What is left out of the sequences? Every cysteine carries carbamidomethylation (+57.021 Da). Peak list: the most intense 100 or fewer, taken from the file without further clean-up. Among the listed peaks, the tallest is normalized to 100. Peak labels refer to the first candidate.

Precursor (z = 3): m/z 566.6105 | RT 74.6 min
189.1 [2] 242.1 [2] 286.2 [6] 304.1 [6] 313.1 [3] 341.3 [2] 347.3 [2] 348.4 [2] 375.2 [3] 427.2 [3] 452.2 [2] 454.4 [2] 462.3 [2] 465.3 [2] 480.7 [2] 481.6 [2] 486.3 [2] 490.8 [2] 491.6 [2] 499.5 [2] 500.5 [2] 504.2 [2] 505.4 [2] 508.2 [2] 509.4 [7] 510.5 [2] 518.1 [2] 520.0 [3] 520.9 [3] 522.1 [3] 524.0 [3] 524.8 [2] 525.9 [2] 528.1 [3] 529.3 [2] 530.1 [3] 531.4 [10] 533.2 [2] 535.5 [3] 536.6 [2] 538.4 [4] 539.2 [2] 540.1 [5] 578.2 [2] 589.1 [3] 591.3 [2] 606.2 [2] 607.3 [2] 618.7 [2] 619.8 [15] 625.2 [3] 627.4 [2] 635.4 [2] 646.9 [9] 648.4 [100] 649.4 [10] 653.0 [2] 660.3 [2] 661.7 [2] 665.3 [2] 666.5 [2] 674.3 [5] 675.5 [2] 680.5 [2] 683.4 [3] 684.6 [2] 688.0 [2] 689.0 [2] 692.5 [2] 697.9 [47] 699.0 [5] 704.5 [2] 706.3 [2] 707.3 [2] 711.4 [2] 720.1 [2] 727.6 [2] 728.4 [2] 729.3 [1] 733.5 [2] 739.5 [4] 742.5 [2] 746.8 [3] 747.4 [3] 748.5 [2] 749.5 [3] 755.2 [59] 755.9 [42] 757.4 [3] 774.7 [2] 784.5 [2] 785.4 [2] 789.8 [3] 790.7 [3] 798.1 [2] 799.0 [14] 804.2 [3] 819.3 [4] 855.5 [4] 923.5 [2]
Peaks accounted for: 304.1 is b3 | 427.2 is y3 | 591.3 is y8^2 | 619.8 is y9^2 | 648.4 is y10^2 | 697.9 is y11^2 | 755.2 is y12^2 | 757.4 is b13^2 | 799.0 is y13^2 | 855.5 is y6
Candidates:
#1 TSDVGGYYYEK(+8)IER(+10) (0.99)
Modified residues: a heavy SILAC label on K11 and a heavy SILAC label on R14; Molecular formula: C63[13C]12H110N12[15N]6O26; Theoretical neutral mass: 1696.8063 Da; Intensity explained: 48%; Protein's organism: Homo sapiens; Neutral mass: 1696.810 Da

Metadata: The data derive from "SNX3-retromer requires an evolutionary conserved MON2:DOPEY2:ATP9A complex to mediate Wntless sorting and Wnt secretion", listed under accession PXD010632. The material is from Homo sapiens. Enzyme: trypsin. How were the spectra acquired? On LTQ Orbitrap Velos, using CID. Fragment m/z values are accurate only to about 0.5.